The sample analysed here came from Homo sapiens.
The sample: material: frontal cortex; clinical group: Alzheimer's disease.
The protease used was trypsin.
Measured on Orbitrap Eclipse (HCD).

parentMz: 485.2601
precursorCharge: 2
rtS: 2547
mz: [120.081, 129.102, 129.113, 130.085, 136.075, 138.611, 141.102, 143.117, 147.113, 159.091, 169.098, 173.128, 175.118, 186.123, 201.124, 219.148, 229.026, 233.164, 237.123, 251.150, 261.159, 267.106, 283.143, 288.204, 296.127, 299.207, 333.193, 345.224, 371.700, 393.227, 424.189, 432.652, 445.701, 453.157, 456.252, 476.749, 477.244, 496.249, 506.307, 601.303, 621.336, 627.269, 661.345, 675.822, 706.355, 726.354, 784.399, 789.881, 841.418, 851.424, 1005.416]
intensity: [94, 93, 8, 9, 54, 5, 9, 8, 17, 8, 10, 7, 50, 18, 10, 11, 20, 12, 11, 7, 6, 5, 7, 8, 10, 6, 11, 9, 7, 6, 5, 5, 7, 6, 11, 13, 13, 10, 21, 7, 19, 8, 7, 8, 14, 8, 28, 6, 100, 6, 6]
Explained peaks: 120.081 Imm-F, 129.113 Imm-R, 136.075 Imm-Y, 169.098 b2-NH3, 175.118 y1, 186.123 b2, 393.227 y3, 476.749 precursor-NH3^2+, 506.307 y4, 621.336 y5, 784.399 y6, 841.418 y7
First choice: KGYDLAFR, probability 99%
Matched intensity: 50%
Bond coverage: 6 of 7
Protein: Headcase protein homolog (HECA, Q9UBI9)
Taxon: Homo sapiens
Measured neutral mass: 968.506 Da